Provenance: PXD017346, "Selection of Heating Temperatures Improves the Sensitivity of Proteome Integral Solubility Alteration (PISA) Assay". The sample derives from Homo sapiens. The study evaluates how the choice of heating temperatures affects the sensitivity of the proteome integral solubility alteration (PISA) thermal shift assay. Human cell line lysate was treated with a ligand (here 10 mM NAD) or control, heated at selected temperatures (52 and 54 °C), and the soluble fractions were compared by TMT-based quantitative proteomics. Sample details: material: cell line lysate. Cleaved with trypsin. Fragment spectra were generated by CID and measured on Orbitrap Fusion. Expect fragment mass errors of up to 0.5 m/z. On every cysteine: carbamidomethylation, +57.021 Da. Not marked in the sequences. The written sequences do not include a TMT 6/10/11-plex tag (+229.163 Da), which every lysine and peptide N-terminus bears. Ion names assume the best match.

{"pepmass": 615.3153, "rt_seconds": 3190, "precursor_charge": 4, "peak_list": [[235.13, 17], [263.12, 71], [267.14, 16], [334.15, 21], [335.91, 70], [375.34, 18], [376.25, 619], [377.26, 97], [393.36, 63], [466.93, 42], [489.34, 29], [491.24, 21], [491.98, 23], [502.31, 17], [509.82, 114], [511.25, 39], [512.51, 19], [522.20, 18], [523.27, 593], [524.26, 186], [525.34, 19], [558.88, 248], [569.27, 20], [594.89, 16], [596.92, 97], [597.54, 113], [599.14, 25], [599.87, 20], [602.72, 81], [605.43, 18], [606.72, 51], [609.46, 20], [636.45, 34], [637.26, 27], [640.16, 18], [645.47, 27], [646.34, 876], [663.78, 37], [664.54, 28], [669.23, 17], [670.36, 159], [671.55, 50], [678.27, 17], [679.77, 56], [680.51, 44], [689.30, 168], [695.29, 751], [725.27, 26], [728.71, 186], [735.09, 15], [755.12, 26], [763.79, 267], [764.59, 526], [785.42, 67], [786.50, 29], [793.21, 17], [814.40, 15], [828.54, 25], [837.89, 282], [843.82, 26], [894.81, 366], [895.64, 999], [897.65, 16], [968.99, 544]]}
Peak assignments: 376.25 y1+; 523.27 y2+; 670.36 y3+; 335.91 y3++; 785.42 y4+; 393.36 y4++; 466.93 y5++; 491.24 b6++; 663.78 b9++; 728.71 b10++; 763.79 b11++; 837.89 b12++; 894.81 b13++; 377.26 y1+ isotope; 524.26 y2+ isotope; 671.55 y3+ isotope; 786.50 y4+ isotope
Best hit: ELCHLVSEEEAFDFFK
Chance of being right: 0.99
Other candidates: -
Calculated mass: 2457.2292 Da
Cleavages seen: 8 of 15
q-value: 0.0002
Protein: Pseudouridylate synthase PUS7L (PUS7L, Q9H0K6)
Protein's organism: Homo sapiens
Residues whose order the peaks leave open: E1-V6, S7-E9